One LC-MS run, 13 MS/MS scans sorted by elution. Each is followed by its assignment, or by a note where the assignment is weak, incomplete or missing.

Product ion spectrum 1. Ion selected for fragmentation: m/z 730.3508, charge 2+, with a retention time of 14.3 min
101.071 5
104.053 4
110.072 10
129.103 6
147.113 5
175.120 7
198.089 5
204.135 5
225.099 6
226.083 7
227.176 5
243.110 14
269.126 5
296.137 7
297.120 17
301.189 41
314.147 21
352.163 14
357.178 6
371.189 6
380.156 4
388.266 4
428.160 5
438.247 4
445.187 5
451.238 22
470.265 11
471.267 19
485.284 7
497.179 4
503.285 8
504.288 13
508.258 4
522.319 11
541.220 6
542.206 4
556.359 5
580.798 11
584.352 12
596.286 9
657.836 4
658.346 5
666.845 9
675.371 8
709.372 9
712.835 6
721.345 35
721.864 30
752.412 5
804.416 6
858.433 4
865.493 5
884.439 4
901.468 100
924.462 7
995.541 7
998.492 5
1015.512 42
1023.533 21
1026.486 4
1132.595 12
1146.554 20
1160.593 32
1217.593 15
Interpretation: QNAMNPEH[Oxidation]PHIR
How sure: 0.95
Not ruled out: none
Fragment matches:
  101.07 a1
  104.05 M immonium
  110.07 H immonium
  175.12 y1
  225.10 b2-H2O
  226.08 b2-NH3
  243.11 b2
  296.14 b3-H2O
  297.12 b3-NH3
  314.15 b3
  380.16 internal-PEH[Oxidation]
  428.16 b4-NH3
  445.19 b4
  451.24 y7^2+
  508.26 y8^2+
  522.32 y4
  541.22 b5-H2O
  542.21 b5-NH3
  658.35 y5-NH3
  675.37 y5
  721.35 precursor-H2O^2+
  804.42 y6
  884.44 y7-NH3
  901.47 y7
  998.49 y8-NH3
  1015.51 y8
  1146.55 y9
  1217.59 y10

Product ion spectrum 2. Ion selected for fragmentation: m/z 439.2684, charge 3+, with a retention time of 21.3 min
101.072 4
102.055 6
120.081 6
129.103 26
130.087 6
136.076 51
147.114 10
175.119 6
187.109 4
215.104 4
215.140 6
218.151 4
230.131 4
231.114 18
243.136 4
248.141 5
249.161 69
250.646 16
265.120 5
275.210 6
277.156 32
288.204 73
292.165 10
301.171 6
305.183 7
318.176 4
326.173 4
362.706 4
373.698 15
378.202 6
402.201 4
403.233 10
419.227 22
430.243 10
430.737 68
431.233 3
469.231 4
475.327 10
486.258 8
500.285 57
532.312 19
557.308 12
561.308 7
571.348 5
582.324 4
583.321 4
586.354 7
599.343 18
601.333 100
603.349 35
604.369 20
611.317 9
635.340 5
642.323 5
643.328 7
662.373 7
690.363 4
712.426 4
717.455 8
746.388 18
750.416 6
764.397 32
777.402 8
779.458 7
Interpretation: KIDEIIESIKK
How sure: 0.90
Not ruled out: none
Fragment matches:
  102.06 E immonium
  129.10 y1-H2O
  130.09 y1-NH3
  147.11 y1
  275.21 y2
  469.23 b4-NH3
  475.33 y4
  486.26 b4
  571.35 a5
  586.35 y5-H2O
  599.34 b5
  604.37 y5
  712.43 b6
  717.46 y6
Probably co-isolated: LYTPDLR, charge 2, m/z 439.24; its peaks: y1 175.12, b2 277.16, y2 288.20, b3 378.20, y3 403.23, y4 500.29, y5 601.33, y6 764.40

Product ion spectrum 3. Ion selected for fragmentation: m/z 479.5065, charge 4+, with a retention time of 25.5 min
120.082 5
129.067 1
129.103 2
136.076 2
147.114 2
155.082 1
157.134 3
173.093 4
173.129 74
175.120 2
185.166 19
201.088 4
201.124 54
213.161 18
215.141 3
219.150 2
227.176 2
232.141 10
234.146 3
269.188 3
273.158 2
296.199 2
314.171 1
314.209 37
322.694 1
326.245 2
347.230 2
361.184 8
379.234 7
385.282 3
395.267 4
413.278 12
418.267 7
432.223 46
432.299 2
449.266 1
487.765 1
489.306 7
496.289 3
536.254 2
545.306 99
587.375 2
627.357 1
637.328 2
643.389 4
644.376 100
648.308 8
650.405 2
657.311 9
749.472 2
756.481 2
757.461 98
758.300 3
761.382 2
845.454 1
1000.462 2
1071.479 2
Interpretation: ELADKTHGFAGADLAALSK
How sure: 0.90
Not ruled out: none
Fragment matches:
  120.08 F immonium
  129.10 y1-H2O
  147.11 y1
  201.12 y4-NH3^2+
  215.14 a2
  234.15 y2
  314.17 b3
  347.23 y3
  418.27 y4
  489.31 y5
  648.31 b13-H2O^2+
  657.31 b13^2+
Probably co-isolated: SIIVLAEGR, charge 2, m/z 479.29; its peaks: y1 175.12, y2 232.14, b3 314.21, y3 361.18, b4 413.28, y4 432.22, y5 545.31, y6 644.38, y7 757.46

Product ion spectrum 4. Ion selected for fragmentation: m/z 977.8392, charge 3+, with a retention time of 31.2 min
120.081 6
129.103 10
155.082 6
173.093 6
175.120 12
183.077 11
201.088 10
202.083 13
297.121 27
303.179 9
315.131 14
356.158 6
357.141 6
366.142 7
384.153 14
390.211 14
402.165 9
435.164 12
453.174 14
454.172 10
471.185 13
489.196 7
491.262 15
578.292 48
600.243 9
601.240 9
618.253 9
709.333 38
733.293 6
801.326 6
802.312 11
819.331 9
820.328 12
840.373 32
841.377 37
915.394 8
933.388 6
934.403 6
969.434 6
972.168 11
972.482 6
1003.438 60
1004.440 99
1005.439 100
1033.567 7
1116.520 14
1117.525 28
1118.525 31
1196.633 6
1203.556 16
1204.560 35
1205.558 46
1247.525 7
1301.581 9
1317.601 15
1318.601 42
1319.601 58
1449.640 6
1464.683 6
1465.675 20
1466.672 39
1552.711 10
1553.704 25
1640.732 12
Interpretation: AMEAHFDTTGWPVEVVKTGDSISIGKR
How sure: 0.60
Not ruled out: something unlisted (confidence 0.40)
Fragment matches:
  120.08 F immonium
  175.12 y1
  1033.57 y10
  1196.63 y22^2+
  1247.53 b11
Probably co-isolated: EANSSFNSIYMMSTSGAR, charge 2, m/z 976.93; its peaks: b2 201.09, y3 303.18, b3 315.13, y4 390.21, b4 402.17, b5 489.20, y5 491.26, y6 578.29, y7 709.33, y8 840.37, y9 1003.44, y10 1116.52, y11 1203.56, y12 1317.60

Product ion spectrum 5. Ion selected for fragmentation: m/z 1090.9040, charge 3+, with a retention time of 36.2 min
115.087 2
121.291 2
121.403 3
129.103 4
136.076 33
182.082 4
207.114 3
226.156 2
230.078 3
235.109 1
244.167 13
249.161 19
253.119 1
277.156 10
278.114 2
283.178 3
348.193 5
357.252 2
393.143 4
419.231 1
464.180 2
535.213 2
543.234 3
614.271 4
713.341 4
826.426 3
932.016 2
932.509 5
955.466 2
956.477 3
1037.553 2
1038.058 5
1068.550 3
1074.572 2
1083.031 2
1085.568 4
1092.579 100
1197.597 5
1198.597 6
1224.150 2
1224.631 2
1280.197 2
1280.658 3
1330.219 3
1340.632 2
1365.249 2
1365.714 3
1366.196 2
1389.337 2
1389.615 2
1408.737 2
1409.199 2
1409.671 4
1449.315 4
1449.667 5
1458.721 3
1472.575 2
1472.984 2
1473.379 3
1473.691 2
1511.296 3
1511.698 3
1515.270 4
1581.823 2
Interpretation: GQYGHAVIEIEPNPGKGYEFVNSITGGVIPK
How sure: 0.90
Not ruled out: none
Fragment matches:
  129.10 y1-H2O
  136.08 Y immonium
  226.16 y2-H2O
  244.17 y2
  283.18 internal-PGK
  357.25 y3
  543.23 b5
  614.27 b6
  713.34 b7
  826.43 b8
  932.02 y18^2+
  932.51 y18^2+ isotope
  955.47 b9
  1037.55 y20^2+
  1068.55 b10
  1197.60 b11
  1198.60 b11 isotope

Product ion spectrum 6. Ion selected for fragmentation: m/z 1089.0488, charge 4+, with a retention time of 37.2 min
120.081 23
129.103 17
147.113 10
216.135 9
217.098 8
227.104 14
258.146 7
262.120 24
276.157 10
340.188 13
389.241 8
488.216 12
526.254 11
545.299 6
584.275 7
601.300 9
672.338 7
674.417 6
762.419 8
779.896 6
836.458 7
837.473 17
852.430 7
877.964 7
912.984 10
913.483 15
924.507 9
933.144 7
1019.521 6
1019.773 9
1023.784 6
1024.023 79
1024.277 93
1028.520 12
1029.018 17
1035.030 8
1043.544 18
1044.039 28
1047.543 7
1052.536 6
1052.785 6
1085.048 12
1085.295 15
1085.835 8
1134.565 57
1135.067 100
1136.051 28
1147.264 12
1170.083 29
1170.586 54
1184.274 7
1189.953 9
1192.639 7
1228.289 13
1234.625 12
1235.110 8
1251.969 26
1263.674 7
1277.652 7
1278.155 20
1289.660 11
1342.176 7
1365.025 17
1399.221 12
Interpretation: FNPELADQGKNPFVLESKAPDGTMQDFLAGENRYALLEK
How sure: 0.90
Not ruled out: none
Fragment matches:
  120.08 F immonium
  129.10 y1-H2O
  147.11 y1
  258.15 y2-H2O
  262.12 b2
  276.16 y2
  340.19 internal-PEL
  389.24 y3
  488.22 b4
  526.25 internal-PELAD
  584.28 b5-NH3
  601.30 b5
  672.34 b6
  762.42 y13^2+
  1019.52 y18-H2O^2+
  1028.52 y18^2+
  1029.02 y18^2+ isotope
  1035.03 b19-NH3^2+
  1043.54 b19^2+
  1044.04 b19^2+ isotope
  1134.57 y20^2+
  1135.07 y20^2+ isotope
  1170.08 y21^2+
  1170.59 y21^2+ isotope
  1192.64 y10
  1263.67 y11
  1277.65 y23^2+
  1278.16 y23^2+ isotope
  1342.18 y24^2+

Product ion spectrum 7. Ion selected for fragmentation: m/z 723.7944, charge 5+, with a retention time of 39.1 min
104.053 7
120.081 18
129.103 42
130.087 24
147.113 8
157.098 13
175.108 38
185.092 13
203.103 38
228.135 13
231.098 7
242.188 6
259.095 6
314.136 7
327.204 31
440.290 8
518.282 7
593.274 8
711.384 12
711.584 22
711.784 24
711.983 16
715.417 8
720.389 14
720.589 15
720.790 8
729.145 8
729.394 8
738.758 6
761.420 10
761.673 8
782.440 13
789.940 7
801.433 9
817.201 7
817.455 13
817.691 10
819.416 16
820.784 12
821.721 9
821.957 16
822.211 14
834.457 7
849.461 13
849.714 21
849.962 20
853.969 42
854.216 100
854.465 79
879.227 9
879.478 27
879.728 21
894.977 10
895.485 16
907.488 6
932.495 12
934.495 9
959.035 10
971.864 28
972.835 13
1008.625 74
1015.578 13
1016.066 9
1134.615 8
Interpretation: TTEELKPENIDMAIIKDSGKLVEKISVDEIEK
How sure: 0.90
Not ruled out: none
Fragment matches:
  104.05 M immonium
  129.10 y1-H2O
  130.09 y1-NH3
  147.11 y1
  175.11 a2
  185.09 b2-H2O
  203.10 b2
  314.14 b3-H2O
  518.28 y4
  720.39 precursor-NH3^5+
  720.59 precursor-NH3^5+ isotope
  720.79 precursor-NH3^5+ 2nd isotope
  738.76 y20^3+
  782.44 y21^3+
  819.42 y7
  820.78 y22^3+
  894.98 y16^2+
  895.49 y16^2+ isotope
  932.50 y8
  959.04 y17^2+
  971.86 y26^3+
  1015.58 y18^2+

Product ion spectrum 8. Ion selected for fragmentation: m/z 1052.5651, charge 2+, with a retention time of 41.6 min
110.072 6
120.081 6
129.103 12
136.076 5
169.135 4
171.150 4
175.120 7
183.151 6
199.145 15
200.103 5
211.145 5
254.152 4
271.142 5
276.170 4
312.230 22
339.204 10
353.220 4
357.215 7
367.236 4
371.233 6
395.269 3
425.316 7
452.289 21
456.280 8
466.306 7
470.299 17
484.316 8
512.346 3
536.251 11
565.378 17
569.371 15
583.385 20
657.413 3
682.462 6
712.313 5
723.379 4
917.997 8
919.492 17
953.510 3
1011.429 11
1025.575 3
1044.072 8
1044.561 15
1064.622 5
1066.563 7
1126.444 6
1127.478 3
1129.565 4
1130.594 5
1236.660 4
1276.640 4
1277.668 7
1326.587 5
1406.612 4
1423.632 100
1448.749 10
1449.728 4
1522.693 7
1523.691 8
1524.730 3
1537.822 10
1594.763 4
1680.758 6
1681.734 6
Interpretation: QAAPTVIFFDEIDSVAPKR
How sure: 0.90
Not ruled out: none
Fragment matches:
  120.08 F immonium
  175.12 y1
  200.10 b2
  271.14 b3
  657.41 y6
  1129.57 y10
  1276.64 y11

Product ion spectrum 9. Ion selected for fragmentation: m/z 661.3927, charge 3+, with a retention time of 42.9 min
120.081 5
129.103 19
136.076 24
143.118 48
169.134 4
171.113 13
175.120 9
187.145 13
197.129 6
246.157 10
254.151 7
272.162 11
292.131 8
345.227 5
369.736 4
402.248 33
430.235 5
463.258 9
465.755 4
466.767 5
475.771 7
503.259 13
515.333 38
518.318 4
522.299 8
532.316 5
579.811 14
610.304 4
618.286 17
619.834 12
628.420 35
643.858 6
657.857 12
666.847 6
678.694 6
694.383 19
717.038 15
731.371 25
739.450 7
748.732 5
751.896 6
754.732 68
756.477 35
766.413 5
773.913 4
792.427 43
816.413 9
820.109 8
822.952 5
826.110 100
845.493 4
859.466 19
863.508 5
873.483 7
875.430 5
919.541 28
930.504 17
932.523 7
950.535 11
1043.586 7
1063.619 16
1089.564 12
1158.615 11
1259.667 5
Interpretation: VPVKGPVADSLYQLIGGLR
How sure: 0.99
Not ruled out: none
Fragment matches:
  136.08 Y immonium
  169.13 a2
  175.12 y1
  197.13 b2
  254.15 internal-GPV
  345.23 y3
  402.25 y4
  466.77 b10-H2O^2+
  475.77 b10^2+
  515.33 y5
  532.32 b11^2+
  628.42 y6
  694.38 y13-NH3^2+
  739.45 y7-NH3
  756.48 y7
  845.49 b9-H2O
  863.51 b9
  919.54 y8
  932.52 b10-H2O
  950.54 b10
  1063.62 b11
Probably co-isolated: GLTILDRFVEDTKDLAKLDQEAR, charge 4, m/z 662.36; its peaks: b2 171.11, y2 246.16, b3 272.16, y4 503.26, y5 618.29, y6 731.37, y7 859.47, y8 930.50, y9 1043.59, y10 1158.62, b11 1259.67

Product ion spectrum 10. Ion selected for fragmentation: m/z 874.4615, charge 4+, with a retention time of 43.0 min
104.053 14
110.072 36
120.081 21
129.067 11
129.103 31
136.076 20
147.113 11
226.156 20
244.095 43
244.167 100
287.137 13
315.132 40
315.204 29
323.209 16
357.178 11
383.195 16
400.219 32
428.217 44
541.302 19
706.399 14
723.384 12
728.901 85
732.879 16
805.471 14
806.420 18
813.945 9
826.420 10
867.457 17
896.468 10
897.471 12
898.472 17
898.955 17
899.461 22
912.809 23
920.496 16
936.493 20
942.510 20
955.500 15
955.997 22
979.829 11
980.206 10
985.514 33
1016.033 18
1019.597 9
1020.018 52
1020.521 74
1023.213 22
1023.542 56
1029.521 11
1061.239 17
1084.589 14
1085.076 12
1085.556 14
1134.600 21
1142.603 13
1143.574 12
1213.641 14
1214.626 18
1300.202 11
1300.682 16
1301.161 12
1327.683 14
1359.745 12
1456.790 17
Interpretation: AGDALLFAHGFNIHFGQIEPPKDVDVFMIAPK
How sure: 0.99
Not ruled out: none
Fragment matches:
  104.05 M immonium
  110.07 H immonium
  120.08 F immonium
  129.07 b2
  129.10 y1-H2O
  147.11 y1
  226.16 y2-H2O
  244.10 b3
  244.17 y2
  287.14 a4
  315.13 b4
  315.20 y3
  323.21 internal-PPK
  357.18 internal-GDAL
  400.22 a5
  428.22 b5
  541.30 b6
  706.40 y6
  723.38 y19^3+
  728.90 y13^2+
  732.88 b14^2+
  805.47 y7
  806.42 b15^2+
  826.42 b16-NH3^2+
  896.47 b9
  897.47 b9 isotope
  898.96 b17^2+
  899.46 b17^2+ isotope
  912.81 y24^3+
  920.50 y8
  936.49 y25^3+
  942.51 y17^2+
  955.50 b18^2+
  956.00 b18^2+ isotope
  985.51 y26^3+
  1016.03 y18^2+
  1020.02 b19^2+
  1020.52 b19^2+ isotope
  1023.21 y27^3+
  1023.54 y27^3+ isotope
  1084.59 y29^3+
  1134.60 y10
  1327.68 b13
  1359.75 y12
  1456.79 y13

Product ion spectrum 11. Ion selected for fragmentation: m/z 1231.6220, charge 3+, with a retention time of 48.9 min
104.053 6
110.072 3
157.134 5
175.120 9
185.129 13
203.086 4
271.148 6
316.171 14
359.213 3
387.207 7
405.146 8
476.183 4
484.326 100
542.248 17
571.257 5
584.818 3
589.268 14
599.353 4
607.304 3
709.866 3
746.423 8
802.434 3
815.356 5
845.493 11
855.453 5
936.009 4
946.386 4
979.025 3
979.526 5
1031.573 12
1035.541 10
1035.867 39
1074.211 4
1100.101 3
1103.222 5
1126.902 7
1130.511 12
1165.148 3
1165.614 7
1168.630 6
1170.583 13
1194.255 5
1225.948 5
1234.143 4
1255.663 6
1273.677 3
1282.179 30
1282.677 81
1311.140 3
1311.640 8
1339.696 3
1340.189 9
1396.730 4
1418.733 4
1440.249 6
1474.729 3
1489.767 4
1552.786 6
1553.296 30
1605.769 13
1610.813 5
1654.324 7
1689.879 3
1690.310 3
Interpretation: IAMASDPESLDPHMQLSGPILAYSHWVFDPLVR
How sure: 0.99
Not ruled out: none
Fragment matches:
  104.05 M immonium
  110.07 H immonium
  157.13 a2
  175.12 y1
  185.13 b2
  203.09 internal-AM
  316.17 b3
  359.21 a4
  387.21 b4
  405.15 internal-MASD
  484.33 y4
  542.25 internal-PESLD
  571.26 b6-H2O
  584.82 y9^2+
  589.27 b6
  599.35 y5
  607.30 internal-PHMQL
  709.87 y11^2+
  746.42 y6
  815.36 b8
  845.49 y7
  979.03 y17^2+
  979.53 y17^2+ isotope
  1031.57 y8
  1130.51 b11
  1168.63 y9
  1225.95 precursor-NH3^3+
  1255.66 y10
  1282.18 y22^2+
  1282.68 y22^2+ isotope
  1339.70 y23^2+
  1340.19 y23^2+ isotope
  1418.73 y11
  1489.77 y12
  1552.79 y27^2+

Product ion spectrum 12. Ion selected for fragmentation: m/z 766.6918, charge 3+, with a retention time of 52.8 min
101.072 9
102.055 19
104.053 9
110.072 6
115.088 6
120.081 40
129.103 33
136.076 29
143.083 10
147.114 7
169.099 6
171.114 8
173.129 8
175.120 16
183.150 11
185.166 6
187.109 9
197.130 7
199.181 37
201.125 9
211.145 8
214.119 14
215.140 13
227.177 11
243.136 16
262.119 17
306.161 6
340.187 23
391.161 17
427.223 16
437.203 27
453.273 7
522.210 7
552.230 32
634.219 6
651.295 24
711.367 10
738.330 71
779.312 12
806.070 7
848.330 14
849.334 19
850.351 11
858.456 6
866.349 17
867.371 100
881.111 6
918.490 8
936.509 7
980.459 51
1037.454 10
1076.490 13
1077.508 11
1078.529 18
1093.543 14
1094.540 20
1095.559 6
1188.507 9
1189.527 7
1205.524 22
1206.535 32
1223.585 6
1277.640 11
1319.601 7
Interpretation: FNEMQESPLEIIESVDMMR
How sure: 0.99
Not ruled out: none
Fragment matches:
  101.07 Q immonium
  102.06 E immonium
  104.05 M immonium
  120.08 F immonium
  169.10 internal-SV-H2O
  175.12 y1
  183.15 internal-PL-CO
  187.11 internal-SV
  199.18 internal-II-CO
  211.15 internal-PL
  215.14 internal-LE-CO
  227.18 internal-II
  243.14 internal-LE
  262.12 b2
  306.16 y2
  340.19 internal-PLE
  391.16 b3
  427.22 internal-ESPL
  437.20 y3
  453.27 internal-PLEI
  522.21 b4
  552.23 y4
  651.30 y5
  738.33 y6
  779.31 b6
  848.33 b7-H2O
  850.35 y7-NH3
  866.35 b7
  867.37 y7
  980.46 y8
  1076.49 b9
  1093.54 y9
  1188.51 b10-NH3
  1205.52 b10
  1206.54 b10 isotope

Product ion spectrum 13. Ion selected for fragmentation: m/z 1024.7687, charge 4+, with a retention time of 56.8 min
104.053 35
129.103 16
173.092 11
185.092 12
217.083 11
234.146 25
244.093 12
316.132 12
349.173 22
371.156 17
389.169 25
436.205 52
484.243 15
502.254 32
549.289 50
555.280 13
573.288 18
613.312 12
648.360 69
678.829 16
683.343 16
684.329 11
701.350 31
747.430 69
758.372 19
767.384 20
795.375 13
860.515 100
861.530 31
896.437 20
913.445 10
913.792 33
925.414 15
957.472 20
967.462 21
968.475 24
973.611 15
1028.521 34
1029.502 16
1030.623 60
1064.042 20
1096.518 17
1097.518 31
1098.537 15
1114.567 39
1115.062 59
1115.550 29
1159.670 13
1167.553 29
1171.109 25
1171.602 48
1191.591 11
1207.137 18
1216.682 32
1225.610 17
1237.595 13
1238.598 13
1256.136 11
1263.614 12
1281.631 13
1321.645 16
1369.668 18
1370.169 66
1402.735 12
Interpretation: TASEIAQGPLEQMMVEAEFGKTLMTDAGEGILVVLSDSK
How sure: 0.99
Not ruled out: none
Fragment matches:
  104.05 M immonium
  129.10 y1-H2O
  173.09 b2
  217.08 internal-SE
  234.15 y2
  244.09 internal-DAG
  349.17 y3
  371.16 b4-H2O
  389.17 b4
  436.21 y4
  484.24 b5-H2O
  502.25 b5
  549.29 y5
  555.28 b6-H2O
  573.29 b6
  648.36 y6
  683.34 b7-H2O
  684.33 b7-NH3
  701.35 b7
  747.43 y7
  758.37 b8
  860.52 y8
  1030.62 y10
  1115.55 b21-H2O^2+
  1159.67 y11
  1216.68 y12
  1225.61 b12
  1402.74 y14

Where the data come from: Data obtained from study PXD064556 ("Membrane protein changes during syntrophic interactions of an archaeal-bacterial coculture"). The study covers Nitratidesulfovibrio vulgaris str. Hildenborough and Methanococcus maripaludis S2. Recorded for this sample: material: whole cells; medium: CCMA medium, anaerobic, 37 °C; time: stationary phase. Cleaved with trypsin. Setup: Orbitrap Exploris 480, HCD.